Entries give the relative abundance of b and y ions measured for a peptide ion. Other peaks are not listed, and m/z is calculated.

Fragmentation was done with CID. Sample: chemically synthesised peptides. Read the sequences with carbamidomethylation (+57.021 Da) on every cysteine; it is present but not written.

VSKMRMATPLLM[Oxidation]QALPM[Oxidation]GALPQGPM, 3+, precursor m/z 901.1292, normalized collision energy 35
304.13	25	y3
432.19	7	y4
446.24	12	b4
453.24	25	b8^2
501.76	4	b9^2
529.24	310	y5
558.31	53	b10^2
602.34	28	b5
614.85	91	b11^2
642.33	57	y6
688.37	83	b12^2
713.37	63	y7
733.38	229	b6
752.40	175	b13^2
770.39	339	y8
787.91	264	b14^2
804.42	134	b7
844.46	596	b15^2
892.98	55	b16^2
905.47	7	b8
966.50	46	b17^2
1002.52	5	b9
1014.47	300	y10
1030.53	247	b19^2
1087.07	999	b20^2
1115.61	16	b10
1127.56	72	y11
1128.57	54	y21^2
1135.60	18	b21^2
1198.60	67	y12
1199.63	338	b22^2
1228.14	348	b23^2
1228.69	348	b11
1276.66	16	b24^2
1301.66	5	y24^2
1326.65	44	y13
1375.73	44	b12
1473.69	29	y14
1699.86	4	y16
1796.91	4	y17

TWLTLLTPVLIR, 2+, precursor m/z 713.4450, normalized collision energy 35
288.13	164	b2
288.20	164	y2
401.22	89	b3
401.29	89	y3
500.36	14	y4
502.27	67	b4
513.34	5	y9^2
597.41	978	y5
615.35	270	b5
662.92	25	y11^2
698.46	937	y6
728.43	197	b6
811.54	999	y7
829.48	268	b7
924.62	204	y8
926.53	12	b8
1025.60	290	b9
1025.67	290	y9
1138.69	237	b10
1138.76	237	y10
1251.77	53	b11
1324.84	1	y11

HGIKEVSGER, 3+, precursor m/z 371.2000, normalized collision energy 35
175.12	90	y1
181.10	2	y3^2
195.09	151	b2
218.64	30	b4^2
224.61	53	y4^2
274.15	407	y5^2
283.16	253	b5^2
304.16	37	y2
308.17	173	b3
332.69	492	b6^2
338.67	8	y6^2
361.18	316	y3
376.21	3	b7^2
402.71	63	y7^2
404.72	4	b8^2
436.27	138	b4
448.22	999	y4
459.26	39	y8^2
469.24	47	b9^2
487.77	448	y9^2
547.28	387	y5
565.31	32	b5
664.38	16	b6
676.33	69	y6
751.41	1	b7
804.42	6	y7

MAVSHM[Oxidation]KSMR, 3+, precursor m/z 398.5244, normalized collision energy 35
153.58	1	y2^2
175.12	117	y1
197.10	5	y3^2
203.08	126	b2
261.15	5	y4^2
263.63	1	b5^2
302.15	29	b3
306.16	6	y2
334.66	36	y5^2
337.14	3	b6^2
393.19	132	y3
403.19	9	y6^2
444.71	6	b8^2
446.71	215	y7^2
496.24	851	y8^2
510.23	9	b9^2
521.29	5	y4
526.24	11	b5
531.76	999	y9^2
668.32	9	y5
673.28	1	b6
805.38	1	y6
888.41	1	b8
892.41	1	y7

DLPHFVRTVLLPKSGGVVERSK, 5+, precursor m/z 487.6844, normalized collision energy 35
147.11	20	y1
173.77	3	y4^3
195.63	37	y3^2
229.12	422	b2
232.12	4	b4^2
234.14	14	y2
239.81	52	y6^3
260.15	93	y4^2
289.16	3	b7^3
306.84	67	y9^3
309.68	102	y5^2
326.17	18	b3
349.54	2	y10^3
355.19	7	b6^2
359.22	46	y6^2
381.89	162	y11^3
390.25	36	y3
416.24	65	y8^2
419.58	187	y12^3
431.26	27	b11^3
433.24	51	b7^2
457.28	135	y13^3
459.75	462	y9^2
463.23	26	b4
490.30	9	y14^3
519.29	302	y4
523.80	167	y10^2
523.98	167	y15^3
533.30	78	b9^2
535.32	21	b14^3
554.32	141	b15^3
572.33	316	y11^2
573.33	256	b16^3
576.02	71	y16^3
589.84	290	b10^2
609.04	163	y17^3
610.30	21	b5
618.36	190	y5
628.87	59	y12^2
639.38	47	b18^3
646.38	385	b11^2
658.06	999	y18^3
682.39	58	b19^3
685.41	133	y13^2
703.75	187	y19^3
709.37	8	b6
717.43	68	y6
734.95	5	y14^2
736.10	14	y20^3
774.45	10	y7
785.47	6	y15^2
831.47	23	y8
909.03	17	b17^2
918.50	30	y9
966.52	15	b8
1046.60	8	y10
1065.58	5	b9
1103.64	2	y20^2
1143.65	2	y11
1144.65	3	b21^2
1178.67	9	b10
1291.75	5	b11

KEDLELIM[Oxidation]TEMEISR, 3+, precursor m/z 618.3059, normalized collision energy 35
175.12	11	y1
187.09	4	b3^2
188.12	8	y3^2
258.14	56	b2
262.15	105	y2
308.15	59	b5^2
318.16	38	y5^2
373.17	29	b3
375.24	156	y3
421.24	98	b7^2
433.21	60	y7^2
486.26	183	b4
494.75	218	b8^2
504.28	337	y4
506.73	246	y8^2
545.28	115	b9^2
563.27	117	y9^2
609.80	999	b10^2
615.30	8	b5
635.32	424	y5
675.32	162	b11^2
684.33	62	y11^2
728.38	248	b6
739.84	132	b12^2
764.36	122	y6
796.38	323	b13^2
798.39	46	y13^2
839.90	131	b14^2
841.47	278	b7
862.91	57	y14^2
865.41	168	y7
988.50	60	b8
1012.44	84	y8
1089.55	143	b9
1218.59	27	b10
1478.68	7	b12

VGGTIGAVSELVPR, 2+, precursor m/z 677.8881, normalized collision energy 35
214.12	3	b3
272.17	889	y2
315.17	50	b4
371.24	511	y3
400.24	81	y7^2
428.25	138	b5
435.76	5	y8^2
464.27	5	y9^2
484.32	169	y4
485.27	47	b6
520.81	25	y10^2
556.31	90	b7
571.33	17	y11^2
599.84	21	y12^2
613.37	218	y5
628.35	15	y13^2
655.38	179	b8
700.40	652	y6
742.41	37	b9
799.47	416	y7
870.50	219	y8
871.45	94	b10
927.53	999	y9
984.54	398	b11
1040.61	186	y10
1083.60	851	b12
1141.66	9	y11
1180.66	16	b13
1198.68	5	y12
1255.70	7	y13

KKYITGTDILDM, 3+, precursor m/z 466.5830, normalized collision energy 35
150.06	61	y1
257.20	2	b2
265.09	109	y2
267.18	5	b4^2
346.21	1	b6^2
378.17	25	y3
420.26	5	b3
454.25	26	b8^2
491.25	4	y4
510.79	65	b9^2
533.34	4	b4
567.33	342	b10^2
606.28	5	y5
624.85	999	b11^2
634.39	10	b5
635.32	10	y11^2
691.41	4	b6
707.33	1	y6
764.35	9	y7
792.46	1	b7
907.49	1	b8
1020.57	1	b9

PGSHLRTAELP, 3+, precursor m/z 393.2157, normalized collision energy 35
116.07	84	y1
155.08	8	b2
190.09	3	b4^2
229.15	35	y2
242.11	6	b3
343.70	65	y6^2
358.20	45	y3
375.21	311	b7^2
379.17	400	b4
400.24	32	y7^2
410.72	22	b8^2
429.23	20	y4
468.77	5	y8^2
475.25	202	b9^2
492.26	12	b5
512.28	21	y9^2
530.28	9	y5
531.79	999	b10^2
648.36	3	b6
686.38	51	y6
799.47	2	y7
949.48	6	b9

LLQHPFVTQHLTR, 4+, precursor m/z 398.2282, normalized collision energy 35
175.12	12	y1
176.11	3	y4^3
195.13	3	y3^2
218.79	2	y5^3
227.18	164	b2
246.65	22	b4^2
252.48	8	y6^3
263.66	17	y4^2
276.17	34	y2
285.50	17	y7^3
295.18	7	b5^2
355.23	35	b3
366.87	664	y9^3
378.21	24	y6^2
389.25	127	y3
401.22	1	b10^3
412.56	89	y10^3
418.24	2	b7^2
427.75	45	y7^2
438.92	15	b11^3
455.25	999	y11^3
472.60	9	b12^3
492.29	80	b4
492.94	895	y12^3
501.28	36	y8^2
526.31	19	y4
532.80	9	b9^2
549.81	331	y9^2
589.35	2	b5
601.33	12	b10^2
618.34	72	y10^2
654.37	6	y5
682.37	3	y11^2
708.39	1	b12^2
736.41	1	b6
755.42	5	y6
835.48	1	b7
854.48	4	y7
1001.55	1	y8
1064.59	1	b9
1098.61	1	y9

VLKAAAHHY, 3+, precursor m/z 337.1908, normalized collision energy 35
171.13	25	b3^2
182.08	73	y1
213.16	218	b2
228.60	101	y3^2
242.17	56	b5^2
264.12	46	y4^2
277.69	14	b6^2
299.64	21	y5^2
319.14	959	y2
346.22	43	b7^2
399.21	999	y7^2
412.29	9	b4
414.75	240	b8^2
455.75	973	y8^2
456.20	973	y3
483.33	10	b5
527.24	42	y4
554.37	10	b6
598.27	28	y5
669.31	132	y6
691.42	6	b7

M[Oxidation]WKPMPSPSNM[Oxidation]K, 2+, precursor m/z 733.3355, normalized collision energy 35
294.15	17	y2
334.12	186	b2
340.16	33	y6^2
394.19	26	b6^2
408.19	627	y3
454.20	43	y8^2
462.22	154	b3
486.23	60	b8^2
495.22	35	y4
529.74	178	b9^2
559.27	232	b4
566.78	110	y10^2
592.28	177	y5
659.82	243	y11^2
660.28	443	b11^2
679.31	387	y6
690.31	384	b5
776.36	196	y7
787.36	82	b6
874.40	135	b7
907.40	90	y8
971.45	36	b8
1004.45	999	y9
1058.48	76	b9
1132.55	56	y10
1172.52	77	b10
1318.63	170	y11
1319.56	87	b11

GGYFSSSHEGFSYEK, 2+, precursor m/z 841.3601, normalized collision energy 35
276.16	29	y2
278.11	100	b3
412.17	3	b8^2
425.18	49	b4
430.20	2	y7^2
439.22	186	y3
498.72	30	y8^2
505.20	2	b10^2
512.21	76	b5
526.25	415	y4
542.24	34	y9^2
578.74	3	b11^2
585.76	40	y10^2
599.25	22	b6
622.25	35	b12^2
629.27	389	y11^2
673.32	182	y5
686.28	43	b7
702.81	770	y12^2
703.79	38	b13^2
730.34	851	y6
768.31	34	b14^2
784.34	269	y13^2
812.85	76	y14^2
823.34	879	b8
859.38	524	y7
952.38	608	b9
996.44	699	y8
1009.40	137	b10
1083.47	735	y9
1156.47	515	b11
1170.51	821	y10
1243.50	231	b12
1257.54	999	y11
1404.61	141	y12
1406.56	234	b13
1535.61	533	b14
1567.67	4	y13

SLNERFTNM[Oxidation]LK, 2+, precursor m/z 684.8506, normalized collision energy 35
201.12	30	b2
260.20	263	y2
315.17	55	b3
374.19	2	b6^2
385.20	21	y6^2
407.23	217	y3
444.21	115	b4
463.25	327	y7^2
481.74	87	b8^2
521.28	285	y4
527.77	243	y8^2
555.26	650	b9^2
584.79	511	y9^2
600.31	429	b5
611.80	107	b10^2
622.32	297	y5
641.33	122	y10^2
747.38	260	b6
769.39	231	y6
848.43	461	b7
925.49	241	y7
962.47	556	b8
1054.54	57	y8
1109.50	636	b9
1168.58	119	y9
1222.59	999	b10
1281.66	2	y10